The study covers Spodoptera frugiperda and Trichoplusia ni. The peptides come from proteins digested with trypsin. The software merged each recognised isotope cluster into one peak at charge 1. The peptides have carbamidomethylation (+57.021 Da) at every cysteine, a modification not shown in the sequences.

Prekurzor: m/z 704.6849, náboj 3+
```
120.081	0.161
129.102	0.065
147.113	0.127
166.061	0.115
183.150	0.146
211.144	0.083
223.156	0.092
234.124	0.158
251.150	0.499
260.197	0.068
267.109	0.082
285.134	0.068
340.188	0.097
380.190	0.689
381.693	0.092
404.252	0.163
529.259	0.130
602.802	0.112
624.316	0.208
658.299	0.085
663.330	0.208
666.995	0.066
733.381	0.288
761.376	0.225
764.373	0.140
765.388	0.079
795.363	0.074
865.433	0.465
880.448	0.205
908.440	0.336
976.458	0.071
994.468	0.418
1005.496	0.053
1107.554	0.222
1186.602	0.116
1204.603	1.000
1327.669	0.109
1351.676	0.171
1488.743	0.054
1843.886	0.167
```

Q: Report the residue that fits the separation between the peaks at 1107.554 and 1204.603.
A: Spacing 97.049 -> proline (P), residue mass 97.053.

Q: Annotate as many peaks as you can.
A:
  147.113 y1 +K
  260.197 y2 +L
  404.252 y4 +GS
  663.330 y7 +GSD
  764.373 y8 +T
  865.433 y9 +T
  994.468 y10 +E
  1107.554 y11 +L
  1204.603 y12 +P
  602.802 y12^2
  1351.676 y13 +F
  1488.743 y14 +H
  666.995 y18^3
  251.150 b2 +LH
  380.190 b3 +E
  624.316 b5 +PF
  761.376 b6 +H
  908.440 b7 +F
  1005.496 b8 +P
  129.102 y1-18
  976.458 y10-18
  1186.602 y12-18
  1843.886 y17-18
  223.156 a2
  733.381 a6
  880.448 a7
  183.150 int. PL-28
  211.144 int. PL
  267.109 int. HE
  285.134 int. FH
  340.188 int. PLE
  529.259 int. PFHF
  120.081 Imm-F

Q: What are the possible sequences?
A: LHEPFHFPLETTGSDGSLK 99%